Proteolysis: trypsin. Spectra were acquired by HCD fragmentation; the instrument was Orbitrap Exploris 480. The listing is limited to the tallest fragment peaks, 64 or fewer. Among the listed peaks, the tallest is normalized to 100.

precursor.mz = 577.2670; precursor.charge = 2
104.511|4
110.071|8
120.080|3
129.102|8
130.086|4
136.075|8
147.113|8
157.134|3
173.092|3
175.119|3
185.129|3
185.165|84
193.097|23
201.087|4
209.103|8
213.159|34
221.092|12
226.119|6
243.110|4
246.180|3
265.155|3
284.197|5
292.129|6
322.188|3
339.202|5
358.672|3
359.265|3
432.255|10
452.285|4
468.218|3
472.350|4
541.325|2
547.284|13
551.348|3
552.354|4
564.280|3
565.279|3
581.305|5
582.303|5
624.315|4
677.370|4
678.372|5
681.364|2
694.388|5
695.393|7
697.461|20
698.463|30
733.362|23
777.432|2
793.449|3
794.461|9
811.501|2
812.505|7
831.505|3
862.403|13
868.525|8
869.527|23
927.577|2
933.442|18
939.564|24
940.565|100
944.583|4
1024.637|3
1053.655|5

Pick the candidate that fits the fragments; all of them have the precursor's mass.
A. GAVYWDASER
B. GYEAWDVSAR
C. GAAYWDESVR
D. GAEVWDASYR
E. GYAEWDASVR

E
Matched b and y ions stand at 1 for A, 6 for B, 1 for C, 1 for D and 8 for E.

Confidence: secure
Assigned peaks: {"y1": 175.119, "y4": 432.255, "y5": 547.284, "y6": 733.362, "y7": 862.403, "y8": 933.442, "b2": 221.092, "b3": 292.129, "y6-NH3++": 358.672, "a2": 193.097, "imm Y": 136.075}
Probably co-isolated: VIAGNPQLLVK, charge 2, m/z 576.36; its peaks: y1 147.113, b2 213.159, y2 246.180, b3 284.197, y3 359.265, y4 472.350, y6 697.461, y7 811.501, y8 868.525, y9 939.564